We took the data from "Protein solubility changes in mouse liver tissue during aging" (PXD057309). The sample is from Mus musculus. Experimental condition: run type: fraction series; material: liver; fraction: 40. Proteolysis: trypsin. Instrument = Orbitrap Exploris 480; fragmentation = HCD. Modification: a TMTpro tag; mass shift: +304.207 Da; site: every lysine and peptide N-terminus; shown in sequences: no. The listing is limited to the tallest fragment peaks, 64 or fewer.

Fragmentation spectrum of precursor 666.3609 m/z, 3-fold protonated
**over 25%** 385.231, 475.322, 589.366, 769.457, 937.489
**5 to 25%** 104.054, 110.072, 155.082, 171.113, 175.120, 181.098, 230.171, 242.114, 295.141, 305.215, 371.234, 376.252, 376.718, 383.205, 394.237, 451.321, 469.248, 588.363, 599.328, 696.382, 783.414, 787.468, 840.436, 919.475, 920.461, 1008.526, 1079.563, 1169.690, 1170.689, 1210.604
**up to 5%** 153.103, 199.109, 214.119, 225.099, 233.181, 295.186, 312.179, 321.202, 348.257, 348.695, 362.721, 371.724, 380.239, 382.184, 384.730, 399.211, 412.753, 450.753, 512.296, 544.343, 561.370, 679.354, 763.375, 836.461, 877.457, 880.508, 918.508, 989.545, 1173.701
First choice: AVNPTMAAPGSPSLSHR - almost certain
Mods: only the fixed ones
Chemical formula: C79[13C]7H142N24[15N]2O26S
Calculated monoisotopic mass: 1996.0485 Da
Precursor error: +6.2 ppm
Intensity explained: 72%
Bonds covered: 15 of 16
Source protein: Tensin-1 (Tns1, E9Q0S6)
Protein positions: 1353-1369
Stretches of unproven order: P4-T5
Fragment ions:
- imm(M), 104.054
- imm(H), 110.072
- PG internal, 155.082
- PT-CO internal, 171.113
- y1, 175.120
- PT-H2O internal, 181.098
- PT internal, 199.109
- VN internal, 214.119
- SH internal, 225.099
- PGS internal, 242.114
- whole tag, 305.215
- y2, 312.179
- a1, 348.257
- y6^2+, 348.695
- b1, 376.252
- y3-NH3, 382.184
- y7-H2O^2+, 383.205
- y3, 399.211
- y9^2+, 469.248
- b2, 475.322
- y4, 512.296
- a3, 561.370
- b3, 589.366
- y5, 599.328
- y6-NH3, 679.354
- y6, 696.382
- b5-H2O, 769.457
- y7, 783.414
- b5, 787.468
- y8, 840.436
- b6, 918.508
- y9-H2O, 919.475
- y9-NH3, 920.461
- y9, 937.489
- b7, 989.545
- y10, 1008.526
- y11, 1079.563
- y12, 1210.604